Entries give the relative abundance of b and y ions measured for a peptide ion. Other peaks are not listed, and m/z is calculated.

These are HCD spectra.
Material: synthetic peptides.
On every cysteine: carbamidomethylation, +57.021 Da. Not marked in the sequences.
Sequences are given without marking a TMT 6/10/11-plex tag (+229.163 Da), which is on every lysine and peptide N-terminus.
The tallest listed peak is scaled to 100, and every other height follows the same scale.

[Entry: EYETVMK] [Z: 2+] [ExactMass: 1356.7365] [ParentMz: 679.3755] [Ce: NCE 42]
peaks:
• mass 359.213 int 100 assignment b_1
• mass 376.276 int 73 assignment y_1
• mass 651.319 int 61 assignment b_3
• mass 507.316 int 57 assignment y_2
• mass 752.366 int 55 assignment b_4
• mass 522.276 int 36 assignment b_2
• mass 606.385 int 21 assignment y_3
• mass 851.435 int 20 assignment b_5
• mass 707.432 int 17 assignment y_4
• mass 999.538 int 10 assignment y_6
• mass 836.475 int 7 assignment y_5
• mass 982.475 int 6 assignment b_6
//

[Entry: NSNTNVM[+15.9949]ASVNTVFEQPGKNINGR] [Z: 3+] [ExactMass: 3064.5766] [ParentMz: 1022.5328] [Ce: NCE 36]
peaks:
• mass 1084.642 int 100 assignment y_8
• mass 859.447 int 77 assignment b_6
• mass 760.379 int 65 assignment b_5
• mass 542.825 int 43 assignment y_8^2
• mass 1488.812 int 43 assignment y_11
• mass 175.119 int 31 assignment y_1
• mass 1212.701 int 31 assignment y_9
• mass 344.213 int 28 assignment b_1
• mass 606.854 int 27 assignment y_9^2
• mass 545.288 int 26 assignment b_3
• mass 1341.744 int 25 assignment y_10
• mass 646.336 int 24 assignment b_4
• mass 1006.482 int 24 assignment b_7
• mass 744.910 int 22 assignment y_11^2
• mass 1030.558 int 19 assignment y_17^2
• mass 794.444 int 17 assignment y_12^2
• mass 1164.552 int 17 assignment b_9
• mass 573.310 int 16 assignment y_5
• mass 901.989 int 16 assignment y_14^2
• mass 1077.520 int 16 assignment b_8
• mass 431.245 int 15 assignment b_2
• mass 1587.880 int 13 assignment y_12
• mass 951.523 int 12 assignment y_15^2
• mass 1802.971 int 11 assignment y_14
• mass 346.183 int 10 assignment y_3
• mass 671.375 int 10 assignment y_10^2
• mass 844.968 int 10 assignment y_13^2
• mass 1263.620 int 9 assignment b_10
• mass 232.140 int 7 assignment y_2
//

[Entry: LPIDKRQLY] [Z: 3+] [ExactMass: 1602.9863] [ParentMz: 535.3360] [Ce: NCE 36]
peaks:
• mass 468.795 int 100 assignment y_5^2
• mass 668.418 int 40 assignment b_4
• mass 631.377 int 38 assignment y_8^2
• mass 343.254 int 34 assignment b_1
• mass 513.342 int 6 assignment b_5^2
• mass 182.081 int 5 assignment y_1
• mass 591.392 int 4 assignment b_6^2
• mass 553.391 int 3 assignment b_3
• mass 295.165 int 2 assignment y_2
• mass 440.307 int 2 assignment b_2
• mass 526.309 int 2 assignment y_6^2
• mass 1261.747 int 1 assignment y_8
//

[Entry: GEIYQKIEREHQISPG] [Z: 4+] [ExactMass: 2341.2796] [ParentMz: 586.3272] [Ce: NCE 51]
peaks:
• mass 173.092 int 100 assignment y_2
• mass 416.234 int 39 assignment b_2
• mass 529.318 int 25 assignment b_3
• mass 589.353 int 13 assignment b_6^2
• mass 692.382 int 10 assignment b_4
• mass 260.124 int 8 assignment y_3
• mass 287.192 int 8 assignment b_1
• mass 710.416 int 8 assignment b_8^2
• mass 525.980 int 6 assignment b_9^3
• mass 820.440 int 6 assignment b_5
• mass 568.994 int 4 assignment b_10^3
• mass 645.895 int 4 assignment b_7^2
• mass 614.681 int 3 assignment b_11^3
• mass 761.931 int 3 assignment y_11^2
• mass 852.988 int 3 assignment b_10^2
• mass 657.367 int 2 assignment b_12^3
• mass 907.492 int 2 assignment y_13^2
//

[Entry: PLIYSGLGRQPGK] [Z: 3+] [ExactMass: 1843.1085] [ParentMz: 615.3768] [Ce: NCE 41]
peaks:
• mass 530.350 int 100 assignment y_3
• mass 376.276 int 88 assignment y_1
• mass 440.307 int 48 assignment b_2
• mass 553.391 int 46 assignment b_3
• mass 860.508 int 37 assignment b_6
• mass 433.297 int 33 assignment y_2
• mass 646.370 int 23 assignment y_10^2
• mass 803.486 int 21 assignment b_5
• mass 1291.732 int 19 assignment y_10
• mass 658.409 int 18 assignment y_4
• mass 716.454 int 18 assignment b_4
• mass 593.861 int 17 assignment b_9^2
• mass 973.592 int 17 assignment b_7
• mass 1128.669 int 16 assignment y_9
• mass 265.679 int 13 assignment y_3^2
• mass 702.912 int 13 assignment y_11^2
• mass 759.454 int 13 assignment y_12^2
• mass 1030.613 int 11 assignment b_8
• mass 521.322 int 10 assignment y_8^2
• mass 1404.816 int 10 assignment y_11
• mass 1041.637 int 9 assignment y_8
• mass 407.758 int 7 assignment y_5^2
• mass 871.531 int 7 assignment y_6
//

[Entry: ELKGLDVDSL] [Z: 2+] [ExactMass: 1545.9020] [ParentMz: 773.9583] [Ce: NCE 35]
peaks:
• mass 557.847 int 100 assignment b_6^2
• mass 664.895 int 81 assignment b_8^2
• mass 708.411 int 12 assignment b_9^2
• mass 607.381 int 11 assignment b_7^2
• mass 359.213 int 9 assignment b_1
• mass 500.334 int 8 assignment b_5^2
• mass 472.297 int 4 assignment b_2
• mass 219.134 int 2 assignment y_2
• mass 1075.620 int 2 assignment y_8
• mass 1114.687 int 2 assignment b_6
• mass 1188.704 int 2 assignment y_9
• mass 132.102 int 1 assignment y_1
• mass 829.555 int 1 assignment b_3
//

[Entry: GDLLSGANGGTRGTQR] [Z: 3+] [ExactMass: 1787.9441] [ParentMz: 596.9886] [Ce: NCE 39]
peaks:
• mass 175.119 int 100 assignment y_1
• mass 515.303 int 94 assignment b_3
• mass 402.219 int 78 assignment b_2
• mass 694.374 int 73 assignment y_14^2
• mass 628.387 int 49 assignment b_4
• mass 772.440 int 42 assignment b_6
• mass 807.924 int 33 assignment b_15^2
• mass 461.247 int 27 assignment y_4
• mass 581.290 int 22 assignment y_12^2
• mass 715.419 int 18 assignment b_5
• mass 637.832 int 16 assignment y_13^2
• mass 843.477 int 15 assignment b_7
• mass 416.723 int 9 assignment y_8^2
• mass 537.774 int 8 assignment y_11^2
• mass 693.370 int 8 assignment b_13^2
• mass 743.894 int 8 assignment b_14^2
• mass 751.887 int 7 assignment y_15^2
• mass 287.192 int 6 assignment b_1
• mass 303.178 int 6 assignment y_2
• mass 404.225 int 6 assignment y_3
• mass 664.860 int 6 assignment b_12^2
• mass 309.178 int 4 assignment y_5^2
• mass 957.520 int 4 assignment b_8
• mass 359.701 int 3 assignment y_6^2
• mass 832.438 int 3 assignment y_8
• mass 1014.542 int 3 assignment b_9
• mass 388.212 int 2 assignment y_7^2
• mass 1161.572 int 2 assignment y_12
//